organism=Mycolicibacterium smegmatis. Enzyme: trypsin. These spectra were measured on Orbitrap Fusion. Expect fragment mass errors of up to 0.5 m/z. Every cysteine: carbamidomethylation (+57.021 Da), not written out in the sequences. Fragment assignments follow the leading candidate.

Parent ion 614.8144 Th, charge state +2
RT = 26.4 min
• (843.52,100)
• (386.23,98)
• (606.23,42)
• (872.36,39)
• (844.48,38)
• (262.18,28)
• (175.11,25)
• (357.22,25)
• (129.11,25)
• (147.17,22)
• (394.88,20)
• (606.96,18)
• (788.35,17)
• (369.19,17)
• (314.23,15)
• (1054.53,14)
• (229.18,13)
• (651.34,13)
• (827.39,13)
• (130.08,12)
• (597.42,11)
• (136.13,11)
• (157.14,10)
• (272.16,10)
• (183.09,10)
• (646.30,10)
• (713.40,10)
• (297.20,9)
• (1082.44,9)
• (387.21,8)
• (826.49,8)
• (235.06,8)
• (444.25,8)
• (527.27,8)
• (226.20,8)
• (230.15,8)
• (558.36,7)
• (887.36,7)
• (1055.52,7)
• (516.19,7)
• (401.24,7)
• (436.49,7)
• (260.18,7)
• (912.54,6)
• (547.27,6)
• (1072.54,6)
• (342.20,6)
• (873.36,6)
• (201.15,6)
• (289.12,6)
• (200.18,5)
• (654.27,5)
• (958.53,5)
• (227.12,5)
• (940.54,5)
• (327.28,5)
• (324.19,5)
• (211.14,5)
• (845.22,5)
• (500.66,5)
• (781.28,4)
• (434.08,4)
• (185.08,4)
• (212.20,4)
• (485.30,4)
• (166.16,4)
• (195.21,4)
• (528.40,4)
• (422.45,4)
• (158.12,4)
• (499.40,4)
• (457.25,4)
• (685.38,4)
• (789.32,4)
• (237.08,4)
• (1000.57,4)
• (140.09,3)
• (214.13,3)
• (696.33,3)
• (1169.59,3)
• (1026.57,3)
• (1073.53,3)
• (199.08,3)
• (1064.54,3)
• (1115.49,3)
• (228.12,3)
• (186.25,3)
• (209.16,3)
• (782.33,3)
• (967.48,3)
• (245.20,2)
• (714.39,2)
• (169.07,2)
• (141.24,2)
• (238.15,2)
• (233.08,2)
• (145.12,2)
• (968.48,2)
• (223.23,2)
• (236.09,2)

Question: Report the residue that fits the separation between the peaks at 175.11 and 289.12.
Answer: Observed 114.01, residue mass 114.04, matched to asparagine (N).

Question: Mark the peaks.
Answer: y(1) = 175.11 | y(2) = 289.12 | y(7) = 843.52 | y(8) = 958.53 | y(9) = 1072.54 | b(3) = 386.23 | b(6) = 713.40 | b(6)++ = 357.22 | b(7) = 827.39 | b(9) = 1054.53 | y(1)-H2O = 157.14 | y(2)-NH3 = 272.16 | y(7)-NH3 = 826.49 | b(3)-NH3 = 369.19 | b(6)-NH3 = 696.33 | a(1) = 129.11 | a(6) = 685.38 | a(9) = 1026.57 | precursor-H2O++ = 606.23 | b(3) isotope = 387.21 | b(6) isotope = 714.39 | y(7) isotope = 844.48 | y(9) isotope = 1073.53

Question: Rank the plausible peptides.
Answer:
1) RNDPMVNINR, 99%

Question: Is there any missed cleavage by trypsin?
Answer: Missed sites: 1, after R1.

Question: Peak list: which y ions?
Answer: y1, y2, y7, y8 and y9.

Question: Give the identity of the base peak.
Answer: Ion y(7) is the peak at m/z 843.52: the last 7 residues (PMVNINR), charge 1+.

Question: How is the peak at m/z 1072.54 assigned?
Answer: At m/z 1072.54: y(9), corresponding to the last 9 residues (NDPMVNINR), charge 1+.